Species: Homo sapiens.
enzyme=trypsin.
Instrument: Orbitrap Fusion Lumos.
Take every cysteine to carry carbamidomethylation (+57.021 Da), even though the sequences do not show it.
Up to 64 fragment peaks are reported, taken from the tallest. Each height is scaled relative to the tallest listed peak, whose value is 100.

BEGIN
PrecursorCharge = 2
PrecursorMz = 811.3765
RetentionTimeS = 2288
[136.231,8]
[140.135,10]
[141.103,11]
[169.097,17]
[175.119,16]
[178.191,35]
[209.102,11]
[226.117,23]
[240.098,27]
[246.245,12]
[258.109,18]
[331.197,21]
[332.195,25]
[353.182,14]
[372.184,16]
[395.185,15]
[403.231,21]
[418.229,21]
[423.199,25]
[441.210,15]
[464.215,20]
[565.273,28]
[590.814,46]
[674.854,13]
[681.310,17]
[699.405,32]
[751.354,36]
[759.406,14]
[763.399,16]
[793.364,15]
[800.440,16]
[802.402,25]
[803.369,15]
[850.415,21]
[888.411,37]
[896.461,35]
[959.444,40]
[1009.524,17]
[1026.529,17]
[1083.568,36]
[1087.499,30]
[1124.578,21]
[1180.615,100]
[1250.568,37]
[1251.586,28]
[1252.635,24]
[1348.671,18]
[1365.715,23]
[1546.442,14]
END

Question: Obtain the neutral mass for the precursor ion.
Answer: With 1.00728 as the proton mass, (m/z − 1.00728) × 2 = 1620.738 Da.

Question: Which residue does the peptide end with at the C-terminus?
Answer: R, arginine.

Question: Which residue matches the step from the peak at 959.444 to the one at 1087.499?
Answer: Subtraction gives 128.055, which matches the residue mass of glutamine (Q) (128.059).

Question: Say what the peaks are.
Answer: 175.119: y1+ | 565.273: y5+ | 751.354: y6+ | 888.411: y7+ | 959.444: y8+ | 1087.499: y9+ | 1250.568: y10+ | 372.184: b3+ | 681.310: y11-NH3++ | 226.117: b2-H2O+ | 395.185: int AHW

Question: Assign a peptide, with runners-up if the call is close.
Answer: DKQYQAHWAFGDR
Reliability: very strong
Looks chimeric with: AGGSPAPGPETPAISPSK (2+, m/z 810.91): 331.197: y3+ | 418.229: y4+ | 441.210: b6+ | 699.405: y7+ | 1083.568: y11+ | 1180.615: y12+